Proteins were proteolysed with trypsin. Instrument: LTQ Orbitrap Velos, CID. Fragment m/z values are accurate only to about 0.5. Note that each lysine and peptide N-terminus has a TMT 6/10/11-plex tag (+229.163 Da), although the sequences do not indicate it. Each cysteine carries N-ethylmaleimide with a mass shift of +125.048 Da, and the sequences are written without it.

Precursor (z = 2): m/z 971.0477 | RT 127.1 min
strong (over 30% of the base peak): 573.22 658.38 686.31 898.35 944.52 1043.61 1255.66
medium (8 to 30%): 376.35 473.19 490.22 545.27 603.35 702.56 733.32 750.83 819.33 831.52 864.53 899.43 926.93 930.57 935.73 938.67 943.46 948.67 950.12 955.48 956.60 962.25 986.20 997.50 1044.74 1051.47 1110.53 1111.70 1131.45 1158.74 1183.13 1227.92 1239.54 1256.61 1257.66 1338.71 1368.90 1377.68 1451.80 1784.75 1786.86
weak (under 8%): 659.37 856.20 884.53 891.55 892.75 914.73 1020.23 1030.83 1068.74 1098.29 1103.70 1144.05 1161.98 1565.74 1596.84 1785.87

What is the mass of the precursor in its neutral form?
M = (m/z − 1.00728) × 2 = 1940.081 Da.

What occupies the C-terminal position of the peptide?
Lysine, i.e. K.

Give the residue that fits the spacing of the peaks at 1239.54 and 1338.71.
The spacing of 99.17 matches valine (V), whose residue mass is 99.07.

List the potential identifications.
DCIPDVLEVINK 99%

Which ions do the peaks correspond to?
376.35 = y(1); 490.22 = y(2); 603.35 = y(3); 702.56 = y(4); 831.52 = y(5); 944.52 = y(6); 1043.61 = y(7); 1158.74 = y(8); 1255.66 = y(9); 1368.90 = y(10); 1596.84 = y(11); 573.22 = b(2); 686.31 = b(3); 898.35 = b(5); 997.50 = b(6); 1110.53 = b(7); 1239.54 = b(8); 1338.71 = b(9); 1451.80 = b(10); 1565.74 = b(11); 545.27 = a(2); 658.38 = a(3); 473.19 = y(2)-NH3 or y(6)++; 962.25 = prec-H2O++; 899.43 = b(5) M+1; 1044.74 = y(7) M+1; 1111.70 = b(7) M+1; 1256.61 = y(9) M+1

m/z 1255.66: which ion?
The ion observed at m/z 1255.66 is y(9). It represents the last 9 residues (PDVLEVINK), charge 1+.

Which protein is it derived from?
Oncostatin-M-specific receptor subunit beta (Osmr, O70458), residues 797 to 808.

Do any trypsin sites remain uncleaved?
No site was missed.